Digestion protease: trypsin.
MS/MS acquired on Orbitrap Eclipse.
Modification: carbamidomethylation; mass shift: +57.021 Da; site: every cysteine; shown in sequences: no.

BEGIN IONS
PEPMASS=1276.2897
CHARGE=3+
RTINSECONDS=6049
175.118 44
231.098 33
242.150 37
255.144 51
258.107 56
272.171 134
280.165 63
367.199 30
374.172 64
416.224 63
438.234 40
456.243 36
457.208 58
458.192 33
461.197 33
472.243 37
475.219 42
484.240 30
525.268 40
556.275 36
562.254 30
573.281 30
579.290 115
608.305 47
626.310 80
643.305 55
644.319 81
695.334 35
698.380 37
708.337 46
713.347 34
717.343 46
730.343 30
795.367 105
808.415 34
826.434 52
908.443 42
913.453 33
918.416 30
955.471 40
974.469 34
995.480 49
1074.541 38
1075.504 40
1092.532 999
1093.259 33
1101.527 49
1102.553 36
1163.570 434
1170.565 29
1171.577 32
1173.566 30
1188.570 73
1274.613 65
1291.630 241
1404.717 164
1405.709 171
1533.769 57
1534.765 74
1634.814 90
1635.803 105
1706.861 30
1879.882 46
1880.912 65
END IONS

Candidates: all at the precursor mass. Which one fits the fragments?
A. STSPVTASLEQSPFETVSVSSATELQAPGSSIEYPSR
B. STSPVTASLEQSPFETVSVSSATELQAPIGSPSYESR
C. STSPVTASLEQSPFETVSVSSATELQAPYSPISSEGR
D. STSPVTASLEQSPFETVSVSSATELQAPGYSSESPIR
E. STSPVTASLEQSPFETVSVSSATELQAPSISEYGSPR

Answer: E
Matched ions (b and y): 14 for A, 14 for B, 14 for C, 14 for D and 20 for E.

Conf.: 0.99
Marked peaks: 175.118: y1; 272.171: y2; 416.224: y4; 579.290: y5; 708.337: y6; 795.367: y7; 908.443: y8; 995.480: y9; 1092.532: y10; 1163.570: y11; 1291.630: y12; 1404.717: y13; 1533.769: y14; 1634.814: y15; 1879.882: y18; 472.243: b5; 573.281: b6; 644.319: b7; 1101.527: b11; 1188.570: b12; 255.144: y2-NH3; 562.254: y5-NH3; 1074.541: y10-H2O; 1075.504: y10-NH3; 1274.613: y12-NH3; 258.107: b3-H2O; 626.310: b7-H2O; 713.347: b8-H2O; 826.434: b9-H2O; 955.471: b10-H2O; 1170.565: b12-H2O; 231.098: internal-ET; 242.150: internal-LQ; 374.172: internal-PFE; 456.243: internal-PVTAS; 475.219: internal-PFET; 1171.577: b12-H2O isotope; 1405.709: y13 isotope; 1534.765: y14 isotope